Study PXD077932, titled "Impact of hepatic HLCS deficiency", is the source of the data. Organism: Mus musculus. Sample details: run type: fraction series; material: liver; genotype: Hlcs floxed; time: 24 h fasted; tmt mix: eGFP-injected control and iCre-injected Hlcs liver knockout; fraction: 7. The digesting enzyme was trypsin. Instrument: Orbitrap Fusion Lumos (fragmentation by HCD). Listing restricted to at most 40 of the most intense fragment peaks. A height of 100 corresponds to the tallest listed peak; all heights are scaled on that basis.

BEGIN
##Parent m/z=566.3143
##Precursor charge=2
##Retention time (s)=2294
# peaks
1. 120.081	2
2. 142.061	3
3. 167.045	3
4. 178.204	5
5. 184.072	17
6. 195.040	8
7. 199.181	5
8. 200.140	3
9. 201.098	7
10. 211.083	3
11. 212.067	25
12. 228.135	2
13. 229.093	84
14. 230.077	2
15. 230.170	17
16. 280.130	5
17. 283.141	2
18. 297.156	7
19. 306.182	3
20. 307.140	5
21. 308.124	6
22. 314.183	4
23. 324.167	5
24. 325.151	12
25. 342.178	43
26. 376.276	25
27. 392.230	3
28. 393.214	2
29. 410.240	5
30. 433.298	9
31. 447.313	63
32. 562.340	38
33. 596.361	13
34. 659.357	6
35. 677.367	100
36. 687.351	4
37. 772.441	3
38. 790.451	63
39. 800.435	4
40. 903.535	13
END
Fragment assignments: y1 at 376.276 | y2 at 447.313 | y3 at 562.340 | y4 at 677.367 | y5 at 790.451 | y6 at 903.535 | b2 at 229.093 | b3 at 342.178 | y4-H2O at 659.357 | y5-H2O at 772.441 | b2-H2O at 211.083 | b2-NH3 at 212.067 | b3-H2O at 324.167 | b3-NH3 at 325.151 | a2 at 201.098 | a3 at 314.183 | internal-NL-CO at 200.140 | internal-NL at 228.135 | tag ion at 230.170
Ranked matches: {"NNLIDDAK[TMT6plex]": "99%"}
Modifications: a TMT 6/10/11-plex tag on K8
Molecular formula: C45[13C]4H83N12[15N]O17
Monoisotopic mass: 1130.6134 Da
Share of listed intensity explained: 82%
Cleavages seen: 6 of 7
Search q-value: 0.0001
Order not shown by the fragments: none